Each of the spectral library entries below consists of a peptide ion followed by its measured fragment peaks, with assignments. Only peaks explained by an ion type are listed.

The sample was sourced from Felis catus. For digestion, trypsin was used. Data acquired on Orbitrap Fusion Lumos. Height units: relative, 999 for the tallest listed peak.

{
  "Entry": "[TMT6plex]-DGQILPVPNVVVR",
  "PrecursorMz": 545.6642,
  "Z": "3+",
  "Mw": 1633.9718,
  "data": [[101.070, 29, "Imm-Q"], [169.132, 112, "internal PV-CO"], [175.118, 93, "y1"], [197.127, 50, "internal PV"], [212.102, 49, "internal PN"], [230.169, 303, "tag ion"], [274.186, 35, "y2"], [311.170, 82, "internal VPN"], [317.201, 35, "a1"], [333.698, 19, "y6-NH3++"], [342.212, 70, "y6++"], [345.196, 34, "b1"], [373.254, 33, "y3"], [402.217, 20, "b2"], [410.239, 66, "internal VPNV"], [472.322, 37, "y4"], [502.280, 98, "a3"], [530.275, 733, "b3"], [586.369, 82, "y5"], [615.364, 174, "a4"], [643.359, 780, "b4"], [683.418, 513, "y6"], [756.443, 259, "b5"], [782.488, 39, "y7"], [879.538, 999, "y8"], [992.622, 25, "y9"]]
}
P(correct): 0.99

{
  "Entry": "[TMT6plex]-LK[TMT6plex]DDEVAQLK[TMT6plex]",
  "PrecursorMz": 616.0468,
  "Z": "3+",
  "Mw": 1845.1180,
  "data": [[101.071, 38, "Imm-Q"], [230.169, 978, "tag ion"], [315.259, 67, "a1"], [343.253, 118, "b1"], [376.275, 709, "y1"], [408.272, 469, "b3++"], [465.785, 999, "b4++"], [489.358, 358, "y2"], [530.307, 738, "b5++"], [579.841, 385, "b6++"], [600.392, 56, "y3-NH3"], [610.039, 146, "p-H2O+++"], [610.370, 267, "p-NH3+++"], [679.388, 429, "b8++"], [688.453, 342, "y4"], [735.931, 152, "b9++"], [752.441, 205, "y9++"], [787.521, 126, "y5"], [916.564, 229, "y6"], [1031.591, 192, "y7"], [1059.604, 123, "b5"], [1158.677, 106, "b6"], [1229.710, 125, "b7"], [1357.770, 68, "b8"]]
}
P(correct): 0.99

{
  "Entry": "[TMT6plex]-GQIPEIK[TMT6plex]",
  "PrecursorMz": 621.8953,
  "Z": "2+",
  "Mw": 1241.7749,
  "data": [[102.055, 20, "Imm-E"], [230.170, 783, "tag ion"], [259.195, 36, "a1"], [287.190, 75, "b1"], [376.275, 491, "y1"], [387.255, 142, "a2"], [415.250, 584, "b2"], [489.360, 162, "y2"], [500.338, 259, "a3"], [528.333, 552, "b3"], [608.365, 85, "b4-NH3"], [613.383, 72, "p-NH3++"], [618.406, 40, "y3"], [715.454, 999, "y4"], [726.433, 55, "a5"], [737.404, 124, "b5-NH3"], [754.427, 148, "b5"], [828.535, 127, "y5"], [867.513, 84, "b6"]]
}
P(correct): 0.99